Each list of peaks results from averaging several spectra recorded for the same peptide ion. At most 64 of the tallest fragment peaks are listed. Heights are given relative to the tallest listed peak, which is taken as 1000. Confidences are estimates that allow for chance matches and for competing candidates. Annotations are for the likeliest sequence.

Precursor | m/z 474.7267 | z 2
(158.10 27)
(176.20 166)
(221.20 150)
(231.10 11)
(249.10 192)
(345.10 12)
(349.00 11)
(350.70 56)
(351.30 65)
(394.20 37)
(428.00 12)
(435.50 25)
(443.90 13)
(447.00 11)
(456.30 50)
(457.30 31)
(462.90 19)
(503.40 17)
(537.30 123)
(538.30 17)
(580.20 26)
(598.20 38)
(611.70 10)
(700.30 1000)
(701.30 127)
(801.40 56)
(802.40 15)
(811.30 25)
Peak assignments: 351.30: y3 +FGK, 537.30: y5 +AD, 700.30: y6 +Y, 350.70: y6^2, 801.40: y7 +T, 249.10: b2 +FT, 598.20: b5 +YAD, 231.10: b2-H2O, 394.20: b3-H2O, 580.20: b5-H2O, 221.20: a2, 538.30: y5 iso1, 701.30: y6 iso1
Proposed peptide: FTYADFGK [almost certain, 99%]
Chemical formula: C46H61N9O13
Share of listed intensity explained: 81%
Bonds covered: 4 of 7
Source protein: Dolichyl-diphosphooligosaccharide--protein glycosyltransferase subunit 3 (ost3, Q8TFH3)
Protein positions: 94-101
Species: Schizosaccharomyces pombe
Order taken from the database: A4-D5, F6-K8

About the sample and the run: Biological source: Schizosaccharomyces pombe. Acquired with CID fragmentation. Fragment masses are of low resolution, good to about 0.5 m/z.